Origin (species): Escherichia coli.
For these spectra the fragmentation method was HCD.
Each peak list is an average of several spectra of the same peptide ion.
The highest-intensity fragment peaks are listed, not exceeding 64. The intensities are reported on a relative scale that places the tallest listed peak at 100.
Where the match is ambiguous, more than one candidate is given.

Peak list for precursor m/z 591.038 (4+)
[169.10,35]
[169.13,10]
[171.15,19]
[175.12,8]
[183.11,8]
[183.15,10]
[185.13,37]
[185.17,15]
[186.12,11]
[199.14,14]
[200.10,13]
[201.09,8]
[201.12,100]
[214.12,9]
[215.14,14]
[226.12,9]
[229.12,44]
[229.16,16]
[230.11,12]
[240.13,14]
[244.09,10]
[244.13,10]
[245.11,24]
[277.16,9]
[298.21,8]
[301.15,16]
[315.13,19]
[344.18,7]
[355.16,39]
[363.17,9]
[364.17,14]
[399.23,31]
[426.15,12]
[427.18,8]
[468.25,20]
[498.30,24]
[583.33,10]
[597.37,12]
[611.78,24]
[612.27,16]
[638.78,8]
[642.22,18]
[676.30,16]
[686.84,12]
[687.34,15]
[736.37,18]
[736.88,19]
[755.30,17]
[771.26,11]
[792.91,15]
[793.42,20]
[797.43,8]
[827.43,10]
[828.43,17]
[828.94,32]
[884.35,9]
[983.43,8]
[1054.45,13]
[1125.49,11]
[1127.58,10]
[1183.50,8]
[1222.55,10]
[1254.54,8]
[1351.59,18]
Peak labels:
* 201.12 = a2
* 229.12 = b2
* 240.13 = int(PAA)
* 298.21 = int(VVV)
* 315.13 = int(AEN)
* 355.16 = int(PAAD)
* 399.23 = b4
* 468.25 = int(PAADI)
* 498.30 = b5
* 597.37 = b6
* 676.30 = y10 2+
* 771.26 = y4
* 884.35 = y5
* 1183.50 = y8
* 1254.54 = y9
* 1351.59 = y10
Likeliest peptide: DIAVVVAENVPAADILSEC(gsh)K - 0.98
Mods: glutathionylation on C19
Molecular formula: C99H165N25O37S2
Calculated monoisotopic mass: 2360.1240 Da
Intensity explained: 36%
Cleavages seen: 9 of 19
Protein match: Phenylalanine--tRNA ligase beta subunit (pheT, P07395)
Organism: Escherichia coli